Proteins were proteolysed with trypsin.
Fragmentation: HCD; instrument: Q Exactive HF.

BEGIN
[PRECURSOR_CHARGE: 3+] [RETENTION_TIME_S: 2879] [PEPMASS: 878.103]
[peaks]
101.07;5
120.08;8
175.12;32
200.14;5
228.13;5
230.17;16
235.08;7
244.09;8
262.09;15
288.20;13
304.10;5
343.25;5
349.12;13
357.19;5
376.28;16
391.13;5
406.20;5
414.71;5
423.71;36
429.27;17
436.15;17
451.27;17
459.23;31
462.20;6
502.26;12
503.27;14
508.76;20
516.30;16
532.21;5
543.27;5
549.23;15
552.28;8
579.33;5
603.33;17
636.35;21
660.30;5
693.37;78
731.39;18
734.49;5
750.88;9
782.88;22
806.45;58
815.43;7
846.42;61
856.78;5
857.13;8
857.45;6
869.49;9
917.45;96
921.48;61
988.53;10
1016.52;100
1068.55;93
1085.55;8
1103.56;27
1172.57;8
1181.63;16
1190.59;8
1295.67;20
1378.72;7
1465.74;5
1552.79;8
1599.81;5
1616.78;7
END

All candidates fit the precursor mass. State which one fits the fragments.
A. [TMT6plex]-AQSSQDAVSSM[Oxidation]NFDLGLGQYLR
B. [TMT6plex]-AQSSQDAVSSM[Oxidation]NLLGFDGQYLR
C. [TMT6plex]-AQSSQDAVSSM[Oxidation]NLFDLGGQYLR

Answer: C
Counting the matched b and y ions gives 18 for A, 18 for B and 21 for C.

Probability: 0.99
Marked peaks: Imm-Q at 101.07; Imm-F at 120.08; y1+ at 175.12; int. NL-CO at 200.14; int. NL at 228.13; tag ion at 230.17; int. SM[Oxidation] at 235.08; int. QD at 244.09; int. M[Oxidation]N at 262.09; y2+ at 288.20; int. SM[Oxidation]N at 349.12; b2+ at 429.27; int. SSM[Oxidation]N at 436.15; y3+ at 451.27; b3+ at 516.30; y4+ at 579.33; b4+ at 603.33; y5+ at 636.35; y6+ at 693.37; b5+ at 731.39; y7+ at 806.45; b6+ at 846.42; b7+ at 917.45; y8+ at 921.48; a8+ at 988.53; b8+ at 1016.52; y9+ at 1068.55; b9-H2O+ at 1085.55; b9+ at 1103.56; b10-H2O+ at 1172.57; y10+ at 1181.63; b10+ at 1190.59; y11+ at 1295.67; y12-CH4SO+ at 1378.72; y13-CH4SO+ at 1465.74; y14-CH4SO+ at 1552.79; y14+ at 1616.78